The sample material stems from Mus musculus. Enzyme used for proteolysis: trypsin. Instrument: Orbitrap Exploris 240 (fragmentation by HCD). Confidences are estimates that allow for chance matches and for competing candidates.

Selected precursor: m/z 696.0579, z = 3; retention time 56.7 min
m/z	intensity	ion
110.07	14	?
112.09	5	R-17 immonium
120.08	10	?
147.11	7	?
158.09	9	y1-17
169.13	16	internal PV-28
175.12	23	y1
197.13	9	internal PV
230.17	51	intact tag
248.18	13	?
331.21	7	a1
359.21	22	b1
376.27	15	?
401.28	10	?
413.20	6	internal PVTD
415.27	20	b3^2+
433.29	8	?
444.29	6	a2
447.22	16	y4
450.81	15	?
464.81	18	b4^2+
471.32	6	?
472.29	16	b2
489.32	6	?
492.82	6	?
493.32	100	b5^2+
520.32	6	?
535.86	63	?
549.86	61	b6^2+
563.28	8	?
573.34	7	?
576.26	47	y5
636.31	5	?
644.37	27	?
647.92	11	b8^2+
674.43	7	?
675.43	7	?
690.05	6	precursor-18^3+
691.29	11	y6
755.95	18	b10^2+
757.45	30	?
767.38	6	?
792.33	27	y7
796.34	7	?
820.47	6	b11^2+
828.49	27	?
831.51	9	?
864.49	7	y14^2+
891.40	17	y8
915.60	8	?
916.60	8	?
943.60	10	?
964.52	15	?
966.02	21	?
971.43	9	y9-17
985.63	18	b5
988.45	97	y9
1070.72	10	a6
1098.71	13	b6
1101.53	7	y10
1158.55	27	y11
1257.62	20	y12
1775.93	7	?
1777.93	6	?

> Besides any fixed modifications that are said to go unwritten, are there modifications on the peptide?
Yes, modified as follows: a TMT 6/10/11-plex tag on the N-terminus and a TMT 6/10/11-plex tag on K3.

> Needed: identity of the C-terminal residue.
R, arginine.

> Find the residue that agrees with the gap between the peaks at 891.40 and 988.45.
Here the gap is 97.05, a match for proline (P) with its residue mass of 97.05.

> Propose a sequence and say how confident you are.
(+229.16)-ELK(+229.16)VGIPVTDENGTR
Confidence: secure, 99%

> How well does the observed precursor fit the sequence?
The error is -15.2 ppm relative to the theoretical m/z of 696.0685.

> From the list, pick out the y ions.
y1, y4, y5, y6, y7, y8, y9, y10, y11, y12 and y14.

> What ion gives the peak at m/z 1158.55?
m/z 1158.55, ion y11, the last 11 residues (GIPVTDENGTR), charge 1+.

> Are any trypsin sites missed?
1 left uncut: after K3.